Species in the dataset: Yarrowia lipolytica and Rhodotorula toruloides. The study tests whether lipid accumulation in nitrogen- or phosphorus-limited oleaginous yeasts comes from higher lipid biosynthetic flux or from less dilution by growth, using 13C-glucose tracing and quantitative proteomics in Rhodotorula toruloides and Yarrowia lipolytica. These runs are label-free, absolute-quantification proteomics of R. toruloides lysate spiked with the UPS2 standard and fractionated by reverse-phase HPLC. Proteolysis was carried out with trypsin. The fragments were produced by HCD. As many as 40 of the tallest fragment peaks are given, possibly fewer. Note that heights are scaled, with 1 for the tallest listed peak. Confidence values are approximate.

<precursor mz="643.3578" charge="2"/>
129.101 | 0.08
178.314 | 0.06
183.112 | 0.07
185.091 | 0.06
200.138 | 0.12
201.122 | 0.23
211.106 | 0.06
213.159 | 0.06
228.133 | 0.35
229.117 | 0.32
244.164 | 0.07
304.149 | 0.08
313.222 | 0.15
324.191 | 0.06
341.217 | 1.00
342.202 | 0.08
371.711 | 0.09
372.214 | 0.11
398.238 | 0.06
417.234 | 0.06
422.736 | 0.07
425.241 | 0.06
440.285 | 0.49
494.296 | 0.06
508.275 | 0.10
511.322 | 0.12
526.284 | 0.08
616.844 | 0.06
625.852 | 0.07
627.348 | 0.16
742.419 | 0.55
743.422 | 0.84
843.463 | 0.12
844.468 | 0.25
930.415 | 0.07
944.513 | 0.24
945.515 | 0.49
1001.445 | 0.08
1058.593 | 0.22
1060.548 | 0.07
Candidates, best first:
- EVITTPAGLTQR (very likely)
Chemical formula: C55H96N16O19 | Theoretical neutral mass: 1284.7038 Da | Precursor error: -2.1 ppm | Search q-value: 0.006 | Neutral mass: 1284.701 Da | Order not shown by the fragments: E1-V2, P6-R12
Peak annotations:
742.419  y7+
371.711  y7++
843.463  y8+
944.513  y9+
229.117  b2+
342.202  b3+
627.348  y6-H2O+
211.106  b2-H2O+
324.191  b3-H2O+
425.241  b4-H2O+
526.284  b5-H2O+
201.122  a2+